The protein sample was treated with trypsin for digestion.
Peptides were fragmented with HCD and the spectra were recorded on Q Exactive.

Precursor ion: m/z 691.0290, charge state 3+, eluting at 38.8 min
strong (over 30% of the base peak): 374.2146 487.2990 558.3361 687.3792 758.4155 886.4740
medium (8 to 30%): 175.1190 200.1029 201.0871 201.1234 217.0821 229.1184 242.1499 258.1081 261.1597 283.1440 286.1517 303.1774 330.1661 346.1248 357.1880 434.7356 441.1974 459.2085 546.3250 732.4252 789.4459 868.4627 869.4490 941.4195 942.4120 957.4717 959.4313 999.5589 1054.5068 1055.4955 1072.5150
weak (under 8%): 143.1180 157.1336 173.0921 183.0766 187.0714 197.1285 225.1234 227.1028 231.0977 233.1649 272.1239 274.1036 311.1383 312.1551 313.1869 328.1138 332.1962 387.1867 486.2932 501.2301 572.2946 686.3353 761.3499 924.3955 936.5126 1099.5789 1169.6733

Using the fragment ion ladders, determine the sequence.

The precursor, m/z 691.0290 with charge state 3+, has neutral mass 2070.065 Da.

y ions, from the C-terminus, starting at water plus a proton (19.018):
y1 175.1190: +156.1012 = R
y2 303.1774: +128.0584 = Q
y3 374.2146: +71.0372 = A
y4 487.2990: +113.0844 = L/I
y5 558.3361: +71.0371 = A
y6 687.3792: +129.0431 = E
y7 758.4155: +71.0363 = A
y8 886.4740: +128.0585 = Q
y9 999.5589: +113.0849 = L/I
y11 1169.6733: +170.1144 = possibly A + V, or G + L/I
Spacing between the final y ion and MH+: 901.40 = a stretch that the mass alone does not identify

b series, read from the N-terminus, starting from a proton (1.007):
b2 229.1184: +228.1111 = possibly D + L/I, or E + V, or M + P
b3 330.1661: +101.0477 = T
b4 459.2085: +129.0424 = E
b5 572.2946: +113.0861 = L/I
b6 686.3353: +114.0407 = N
b? 959.4313: +273.0960 = possibly C(+57.02) + L/I, or S + W
b? 1072.5150: +113.0837 = L/I

Joining the ladders at b 686.3353 and y 1169.6733: 216.07 = possibly D + T, or E + S
Joining the ladders at b 959.4313 and y 1169.6733: 57.02 = G

What the steps support is [228.1111]TELN[216.07]GLLQAEALAQR; they leave the rest open. Leu and Ile weigh the same, so both are written L.

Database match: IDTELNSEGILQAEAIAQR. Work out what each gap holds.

Gap 228.1111 -> ID (228.111)
Gap 216.07 -> SE (216.075)
Calculated mass 2070.059 Da; observed 2070.065 Da.

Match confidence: 99%
Marked peaks:
175.1190,y1
303.1774,y2
374.2146,y3
487.2990,y4
558.3361,y5
687.3792,y6
758.4155,y7
886.4740,y8
999.5589,y9
1169.6733,y11
229.1184,b2
330.1661,b3
459.2085,b4
572.2946,b5
686.3353,b6
959.4313,b9
1072.5150,b10
286.1517,y2-NH3
357.1880,y3-NH3
868.4627,y8-H2O
869.4490,y8-NH3
434.7356,y8-H2O^2
312.1551,b3-H2O
441.1974,b4-H2O
941.4195,b9-H2O
942.4120,b9-NH3
1054.5068,b10-H2O
1055.4955,b10-NH3
201.1234,a2
173.0921,int. AE-CO
183.0766,int. AE-H2O
187.0714,int. EG
200.1029,int. QA
201.0871,int. AE
217.0821,int. DT
231.0977,int. TE
242.1499,int. LQ
272.1239,int. AEA
274.1036,int. SEG
313.1869,int. LQA
328.1138,int. DTE-H2O
346.1248,int. DTE
387.1867,int. SEGI